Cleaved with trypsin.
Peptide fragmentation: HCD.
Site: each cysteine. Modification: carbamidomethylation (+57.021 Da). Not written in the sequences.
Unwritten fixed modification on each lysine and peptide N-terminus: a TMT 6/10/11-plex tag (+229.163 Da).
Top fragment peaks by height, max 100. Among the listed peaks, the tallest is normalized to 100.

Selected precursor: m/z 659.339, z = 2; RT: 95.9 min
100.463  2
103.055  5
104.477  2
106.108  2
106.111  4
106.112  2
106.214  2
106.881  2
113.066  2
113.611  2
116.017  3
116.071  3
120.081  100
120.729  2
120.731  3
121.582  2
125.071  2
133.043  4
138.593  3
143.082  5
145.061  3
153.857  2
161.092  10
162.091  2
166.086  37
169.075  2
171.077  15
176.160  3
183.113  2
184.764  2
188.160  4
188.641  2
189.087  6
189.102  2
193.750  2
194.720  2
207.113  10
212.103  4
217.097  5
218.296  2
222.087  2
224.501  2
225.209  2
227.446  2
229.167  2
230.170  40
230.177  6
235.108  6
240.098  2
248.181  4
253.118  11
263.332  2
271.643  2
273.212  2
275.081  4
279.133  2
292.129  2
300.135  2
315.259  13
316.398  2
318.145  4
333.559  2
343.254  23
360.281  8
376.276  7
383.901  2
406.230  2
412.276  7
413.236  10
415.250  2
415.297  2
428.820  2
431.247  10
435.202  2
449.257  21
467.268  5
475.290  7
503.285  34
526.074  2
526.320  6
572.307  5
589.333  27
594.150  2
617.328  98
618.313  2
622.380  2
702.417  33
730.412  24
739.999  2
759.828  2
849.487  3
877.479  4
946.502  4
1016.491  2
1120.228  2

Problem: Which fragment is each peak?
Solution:
F immonium 120.081
b3 617.328
intact tag 230.170
y1 166.086
b2 503.285
a4 702.417
a3 589.333
b4 730.412
b1 343.254
ST-H2O internal 171.077
a1 315.259
y2 253.118
ST-CO internal 161.092
a2 475.290
ST internal 189.087
y2-H2O 235.108
b5 877.479
C(cam) immonium 133.043
b6-H2O 946.502
CN internal 275.081
a5 849.487

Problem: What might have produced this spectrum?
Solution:
- LCNIFSTSF (99%)

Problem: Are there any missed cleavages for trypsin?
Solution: Count: 0.